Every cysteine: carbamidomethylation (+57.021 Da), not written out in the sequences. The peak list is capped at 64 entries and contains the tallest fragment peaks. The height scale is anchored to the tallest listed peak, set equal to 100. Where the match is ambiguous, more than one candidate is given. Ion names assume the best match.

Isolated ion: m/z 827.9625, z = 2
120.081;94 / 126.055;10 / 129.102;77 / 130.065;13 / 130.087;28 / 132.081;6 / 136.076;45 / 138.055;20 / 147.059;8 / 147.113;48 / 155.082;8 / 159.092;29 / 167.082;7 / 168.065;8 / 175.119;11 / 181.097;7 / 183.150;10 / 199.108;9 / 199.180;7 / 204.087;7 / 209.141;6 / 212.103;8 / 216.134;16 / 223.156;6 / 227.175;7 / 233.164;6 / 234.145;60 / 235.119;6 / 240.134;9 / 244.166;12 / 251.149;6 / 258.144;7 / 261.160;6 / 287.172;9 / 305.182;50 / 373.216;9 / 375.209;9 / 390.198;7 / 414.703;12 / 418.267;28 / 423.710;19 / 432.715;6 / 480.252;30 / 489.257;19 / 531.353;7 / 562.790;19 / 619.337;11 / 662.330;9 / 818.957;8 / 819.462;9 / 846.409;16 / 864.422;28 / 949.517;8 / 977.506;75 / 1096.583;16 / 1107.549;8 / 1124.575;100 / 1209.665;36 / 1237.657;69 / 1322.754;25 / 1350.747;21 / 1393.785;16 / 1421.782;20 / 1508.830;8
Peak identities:
| m/z | ion |
|---|---|
| 147.113 | y1 |
| 234.145 | y2 |
| 305.182 | y3 |
| 418.267 | y4 |
| 531.353 | y5 |
| 662.330 | b5 |
| 864.422 | b7 |
| 432.715 | b7 2+ |
| 977.506 | b8 |
| 489.257 | b8 2+ |
| 1124.575 | b9 |
| 562.790 | b9 2+ |
| 1237.657 | b10 |
| 619.337 | b10 2+ |
| 1350.747 | b11 |
| 1421.782 | b12 |
| 129.102 | y1-H2O |
| 130.087 | y1-NH3 |
| 216.134 | y2-H2O |
| 287.172 | y3-H2O |
| 846.409 | b7-H2O |
| 423.710 | b7-H2O 2+ |
| 480.252 | b8-H2O 2+ |
| 1107.549 | b9-NH3 |
| 949.517 | a8 |
| 1096.583 | a9 |
| 1209.665 | a10 |
| 1322.754 | a11 |
| 1393.785 | a12 |
| 818.957 | p-H2O 2+ |
| 199.180 | internal II-CO |
| 227.175 | internal II |
| 233.164 | internal LF-CO |
| 261.160 | internal LF |
| 120.081 | imm. F |
| 136.076 | imm. Y |
| 819.462 | p-H2O 2+ isotope |
Peptide call: RVNYETTLFIIASK
Match confidence: confident, 99%
Runners-up: nothing close
PTMs: none
Formula: C76H123N19O22
Precursor mass error: +0.9 ppm
Explained intensity: 80%
Bonds covered: 8 of 13
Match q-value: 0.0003
From protein: Glucose-6-phosphate isomerase (M513_06373, A0A085M671)
Residues: 348-361
Protein's organism: Trichuris suis
Precursor neutral mass: 1653.910 Da
Residues the ladder does not order: R1-E5

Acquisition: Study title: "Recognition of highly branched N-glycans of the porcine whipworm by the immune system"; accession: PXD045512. Species of origin: Trichuris suis. Enzyme used for proteolysis: trypsin. What were the spectra measured on? Q Exactive.